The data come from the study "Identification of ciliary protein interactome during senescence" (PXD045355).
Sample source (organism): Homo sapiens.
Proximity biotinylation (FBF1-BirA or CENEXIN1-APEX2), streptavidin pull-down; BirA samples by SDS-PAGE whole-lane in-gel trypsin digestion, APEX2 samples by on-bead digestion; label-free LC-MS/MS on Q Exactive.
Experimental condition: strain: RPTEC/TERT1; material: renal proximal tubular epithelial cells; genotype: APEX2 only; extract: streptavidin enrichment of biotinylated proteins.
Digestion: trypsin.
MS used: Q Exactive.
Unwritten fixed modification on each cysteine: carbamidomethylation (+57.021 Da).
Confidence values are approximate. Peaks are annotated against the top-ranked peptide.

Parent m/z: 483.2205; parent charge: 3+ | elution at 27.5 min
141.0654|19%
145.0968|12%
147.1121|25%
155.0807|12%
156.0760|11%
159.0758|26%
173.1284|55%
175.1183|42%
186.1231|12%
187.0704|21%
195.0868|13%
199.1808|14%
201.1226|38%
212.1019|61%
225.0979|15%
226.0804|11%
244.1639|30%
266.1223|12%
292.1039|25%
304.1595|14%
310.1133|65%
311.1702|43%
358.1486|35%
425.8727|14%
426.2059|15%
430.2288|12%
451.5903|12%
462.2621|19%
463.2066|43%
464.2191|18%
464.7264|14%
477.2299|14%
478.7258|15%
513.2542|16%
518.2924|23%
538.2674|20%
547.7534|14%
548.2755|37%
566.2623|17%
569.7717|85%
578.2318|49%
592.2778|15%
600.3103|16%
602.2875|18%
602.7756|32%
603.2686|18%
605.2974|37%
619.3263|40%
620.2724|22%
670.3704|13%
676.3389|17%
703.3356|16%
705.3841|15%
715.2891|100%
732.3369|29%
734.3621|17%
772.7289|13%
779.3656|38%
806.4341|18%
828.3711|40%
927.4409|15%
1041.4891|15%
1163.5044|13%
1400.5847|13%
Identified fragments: y1+ +R at 175.1183, y3+ +CQ at 463.2066, y4+ +D at 578.2318, y5+ +H at 715.2891, y5++ at 358.1486, y6+ +L at 828.3711, y7+ +V at 927.4409, y7++ at 464.2191, y8+ +N at 1041.4891, y9++ +P at 569.7717, y10+++ +H at 425.8727, b3+ +DGH at 310.1133, b6+ +PNV at 620.2724, b3-H2O+ at 292.1039, a6+ at 592.2778, internal PNV at 311.1702, internal PNVLHD at 676.3389, y10+++ isotope at 426.2059
Assignment: DGHPNVLHDCQR
Conf.: very strong, 99%
Mods: only the fixed ones
Molecular formula: C58H90N22O20S
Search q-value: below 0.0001
Species: Homo sapiens
Residues the ladder does not order: D1-G2, C10-Q11